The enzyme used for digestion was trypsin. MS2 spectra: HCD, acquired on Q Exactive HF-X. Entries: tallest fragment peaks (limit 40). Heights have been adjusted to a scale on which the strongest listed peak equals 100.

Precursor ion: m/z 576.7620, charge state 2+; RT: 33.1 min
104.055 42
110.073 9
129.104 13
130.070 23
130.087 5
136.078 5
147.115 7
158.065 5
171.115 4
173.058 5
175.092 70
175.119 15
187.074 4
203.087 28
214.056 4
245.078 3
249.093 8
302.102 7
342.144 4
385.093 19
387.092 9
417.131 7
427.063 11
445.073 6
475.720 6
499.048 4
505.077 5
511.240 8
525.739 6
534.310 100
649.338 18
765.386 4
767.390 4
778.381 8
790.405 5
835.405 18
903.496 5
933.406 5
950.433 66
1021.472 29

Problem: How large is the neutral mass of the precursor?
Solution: 1151.509 Da, i.e. (m/z − 1.00728) × 2.

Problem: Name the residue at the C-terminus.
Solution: Arginine (R)

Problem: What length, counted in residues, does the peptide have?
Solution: 10 residues.

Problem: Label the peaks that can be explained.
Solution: 175.119 y1 | 534.310 y4 | 649.338 y5 | 778.381 y6 | 835.405 y7 | 950.433 y8 | 475.720 y8^2 | 1021.472 y9 | 511.240 y9^2 | 203.087 b2 | 933.406 y8-17 | 175.092 a2 | 173.058 internal N[Deamidated]G | 187.074 internal AN[Deamidated] | 245.078 internal ED | 302.102 internal N[Deamidated]GE | 417.131 internal N[Deamidated]GED | 104.055 imm. M | 136.078 imm. Y

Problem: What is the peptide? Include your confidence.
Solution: MAN[Deamidated]GEDPYVR (99%)

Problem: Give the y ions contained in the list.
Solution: y1, y4, y5, y6, y7, y8 and y9.